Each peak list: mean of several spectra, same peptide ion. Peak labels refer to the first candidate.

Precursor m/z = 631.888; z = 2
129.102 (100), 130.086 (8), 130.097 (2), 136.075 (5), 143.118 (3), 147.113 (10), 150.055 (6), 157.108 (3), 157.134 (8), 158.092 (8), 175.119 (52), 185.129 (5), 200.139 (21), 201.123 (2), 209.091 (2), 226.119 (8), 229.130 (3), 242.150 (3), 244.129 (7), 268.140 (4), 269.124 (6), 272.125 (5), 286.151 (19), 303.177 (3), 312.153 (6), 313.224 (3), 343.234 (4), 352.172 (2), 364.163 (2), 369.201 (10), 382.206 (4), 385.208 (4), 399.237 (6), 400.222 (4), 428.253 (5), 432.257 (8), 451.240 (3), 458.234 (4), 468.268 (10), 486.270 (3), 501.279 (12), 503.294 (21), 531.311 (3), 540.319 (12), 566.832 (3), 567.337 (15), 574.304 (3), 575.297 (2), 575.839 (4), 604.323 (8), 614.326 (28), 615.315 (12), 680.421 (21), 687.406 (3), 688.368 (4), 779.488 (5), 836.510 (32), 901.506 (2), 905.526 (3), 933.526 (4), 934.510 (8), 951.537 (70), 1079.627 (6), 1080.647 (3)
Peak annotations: 175.12 [y1 +R] | 369.20 [y3 +GH] | 468.27 [y4 +V] | 567.34 [y5 +V] | 680.42 [y6 +I] | 779.49 [y7 +V] | 836.51 [y8 +G] | 185.13 [b2 +IA] | 313.22 [b3 +K] | 157.11 [y1-H2O] | 158.09 [y1-NH3] | 352.17 [y3-NH3] | 451.24 [y4-NH3] | 933.53 [y9-NH3] | 531.31 [y10-NH3^2] | 566.83 [y11-NH3^2] | 157.13 [a2] | 399.24 [int(KNGV)]
Candidates, best first:
* IAKNGVIVVGHR 0.99
PTMs: none; Monoisotopic mass: 1261.7619 Da; Cleavages seen: 9 of 11; Organism: Escherichia coli

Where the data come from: The sample was sourced from Escherichia coli. The fragmentation method was HCD.